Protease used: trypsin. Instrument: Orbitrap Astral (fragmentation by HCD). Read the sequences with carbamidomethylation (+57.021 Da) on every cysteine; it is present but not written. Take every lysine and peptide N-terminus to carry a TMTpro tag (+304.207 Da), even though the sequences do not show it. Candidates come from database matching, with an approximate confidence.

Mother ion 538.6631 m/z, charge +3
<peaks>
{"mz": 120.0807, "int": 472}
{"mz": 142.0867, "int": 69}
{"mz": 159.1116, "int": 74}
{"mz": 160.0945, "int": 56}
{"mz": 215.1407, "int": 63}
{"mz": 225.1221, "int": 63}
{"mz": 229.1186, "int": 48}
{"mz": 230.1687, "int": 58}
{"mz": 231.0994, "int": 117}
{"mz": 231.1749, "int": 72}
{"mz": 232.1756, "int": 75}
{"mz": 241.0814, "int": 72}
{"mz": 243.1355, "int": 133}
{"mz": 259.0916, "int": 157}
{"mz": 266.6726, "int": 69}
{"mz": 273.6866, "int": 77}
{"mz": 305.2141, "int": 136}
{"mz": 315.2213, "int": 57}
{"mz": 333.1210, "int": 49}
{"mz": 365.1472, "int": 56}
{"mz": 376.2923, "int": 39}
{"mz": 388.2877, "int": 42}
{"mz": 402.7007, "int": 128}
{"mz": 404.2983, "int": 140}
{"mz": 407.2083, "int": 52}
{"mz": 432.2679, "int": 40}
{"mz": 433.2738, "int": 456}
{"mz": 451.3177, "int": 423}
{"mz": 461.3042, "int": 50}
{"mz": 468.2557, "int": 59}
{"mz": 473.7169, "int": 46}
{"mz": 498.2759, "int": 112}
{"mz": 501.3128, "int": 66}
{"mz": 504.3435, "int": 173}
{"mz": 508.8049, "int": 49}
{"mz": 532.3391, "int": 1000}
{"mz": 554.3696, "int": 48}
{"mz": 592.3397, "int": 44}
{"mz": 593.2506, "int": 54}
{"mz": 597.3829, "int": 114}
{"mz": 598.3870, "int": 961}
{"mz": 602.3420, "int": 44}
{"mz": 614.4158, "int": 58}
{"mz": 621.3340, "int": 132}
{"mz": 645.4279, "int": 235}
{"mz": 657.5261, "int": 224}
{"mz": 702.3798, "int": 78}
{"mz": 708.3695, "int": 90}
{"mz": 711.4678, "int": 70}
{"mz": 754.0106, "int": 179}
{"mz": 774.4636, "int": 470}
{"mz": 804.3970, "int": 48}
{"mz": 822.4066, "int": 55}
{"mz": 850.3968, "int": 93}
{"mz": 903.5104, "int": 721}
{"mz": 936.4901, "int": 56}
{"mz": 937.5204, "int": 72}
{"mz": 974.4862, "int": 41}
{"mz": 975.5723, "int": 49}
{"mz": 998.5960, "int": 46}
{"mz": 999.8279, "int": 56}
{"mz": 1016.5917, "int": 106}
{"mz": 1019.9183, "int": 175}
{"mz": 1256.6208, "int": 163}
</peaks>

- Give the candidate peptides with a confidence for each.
  1. QVLEELFK (probable)
2. QVIEELFK (unlikely)

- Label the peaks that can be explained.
  120.08 imm. F
225.12 int. LE-H2O
241.08 int. EE-H2O
243.14 int. LE
259.09 int. EE
305.21 intact tag
433.27 b1
451.32 y1
504.34 a2
532.34 b2
598.39 y2
645.43 b3
711.47 y3
774.46 b4
903.51 b5
998.60 b6-H2O
1016.59 b6

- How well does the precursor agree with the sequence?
  Expected m/z 538.6635; deviation -0.7 ppm.

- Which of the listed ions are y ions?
  y1, y2 and y3.